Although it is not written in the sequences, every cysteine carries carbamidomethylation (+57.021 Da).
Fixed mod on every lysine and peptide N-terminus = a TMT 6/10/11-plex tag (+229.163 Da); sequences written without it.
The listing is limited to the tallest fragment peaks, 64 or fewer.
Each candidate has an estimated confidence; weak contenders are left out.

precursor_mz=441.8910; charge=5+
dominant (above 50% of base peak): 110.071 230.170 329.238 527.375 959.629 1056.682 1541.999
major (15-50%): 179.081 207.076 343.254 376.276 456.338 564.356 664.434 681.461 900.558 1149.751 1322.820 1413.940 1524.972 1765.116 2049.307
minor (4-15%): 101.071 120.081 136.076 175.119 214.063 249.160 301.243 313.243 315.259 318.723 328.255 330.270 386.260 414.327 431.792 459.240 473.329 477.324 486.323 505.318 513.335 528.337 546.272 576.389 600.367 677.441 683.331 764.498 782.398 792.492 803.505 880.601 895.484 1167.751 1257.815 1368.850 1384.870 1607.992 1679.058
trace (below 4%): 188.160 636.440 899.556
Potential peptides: {"LLAHQKPPKEK": "confident, 99%"}
PTMs: only the fixed ones
Mass error: +0.3 ppm
Protein's organism: Homo sapiens
Measured neutral mass: 2204.419 Da
Fragment matches:
m/z 101.071: immonium Q
m/z 110.071: immonium H
m/z 230.170: tag ion
m/z 315.259: a1
m/z 343.254: b1
m/z 376.276: y1
m/z 431.792: y3²⁺
m/z 456.338: b2
m/z 486.323: int. QK
m/z 505.318: y2
m/z 527.375: b3
m/z 636.440: a4
m/z 664.434: b4
m/z 764.498: a5
m/z 792.492: b5
m/z 959.629: y4
m/z 1056.682: y5
m/z 1149.751: b6
m/z 1413.940: y6
m/z 1524.972: y7-NH3
m/z 1541.999: y7
m/z 1679.058: y8

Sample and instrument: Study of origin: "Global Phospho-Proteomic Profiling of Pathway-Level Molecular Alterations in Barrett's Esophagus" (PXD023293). The specimen is from Homo sapiens. The protein sample was treated with trypsin for digestion. Data acquired on Q Exactive HF-X. The software merged each recognised isotope cluster into one peak at charge 1.